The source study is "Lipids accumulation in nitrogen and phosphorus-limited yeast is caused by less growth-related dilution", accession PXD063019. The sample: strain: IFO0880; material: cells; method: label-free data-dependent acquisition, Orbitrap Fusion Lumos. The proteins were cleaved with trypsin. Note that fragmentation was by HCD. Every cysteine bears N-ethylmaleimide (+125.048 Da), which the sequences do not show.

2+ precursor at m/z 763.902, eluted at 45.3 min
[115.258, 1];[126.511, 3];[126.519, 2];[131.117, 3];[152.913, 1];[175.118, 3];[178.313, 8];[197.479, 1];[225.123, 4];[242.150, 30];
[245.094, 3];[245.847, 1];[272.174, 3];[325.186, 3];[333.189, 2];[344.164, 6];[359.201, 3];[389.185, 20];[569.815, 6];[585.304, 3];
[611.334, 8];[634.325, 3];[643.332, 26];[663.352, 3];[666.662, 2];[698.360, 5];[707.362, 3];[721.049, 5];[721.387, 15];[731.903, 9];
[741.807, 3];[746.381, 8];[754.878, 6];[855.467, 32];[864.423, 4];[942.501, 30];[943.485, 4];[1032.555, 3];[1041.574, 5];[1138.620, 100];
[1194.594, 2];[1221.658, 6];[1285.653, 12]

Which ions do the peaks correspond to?
y1 +R at 175.118; y2 +P at 272.174; y3 +S at 359.201; y9 at 855.467; y10 +S at 942.501; y11 +V at 1041.574; y12 +P at 1138.620; y12++ at 569.815; y13 +M(ox) at 1285.653; y13++ at 643.332; y14++ +Q at 707.362; b2 +LQ at 242.150; b3 +M(ox) at 389.185; b5 +PV at 585.304; y13-CH4SO at 1221.658; y13-CH4SO++ at 611.334; y13-H2O++ at 634.325; y14-H2O++ at 698.360; b2-NH3 at 225.123; b3-CH4SO at 325.186; p-CH4SO++ at 731.903; int(M(ox)P) at 245.094; int(M(ox)PV) at 344.164

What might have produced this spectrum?
1) LQM(ox)PVSPASGALSPR	99%

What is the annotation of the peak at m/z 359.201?
m/z: 359.201 | Ion: y3 | Description: the last 3 residues (SPR), charge 1+

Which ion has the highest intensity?
The signal at m/z 1138.620 is annotated y12: the last 12 residues (PVSPASGALSPR), charge 1+.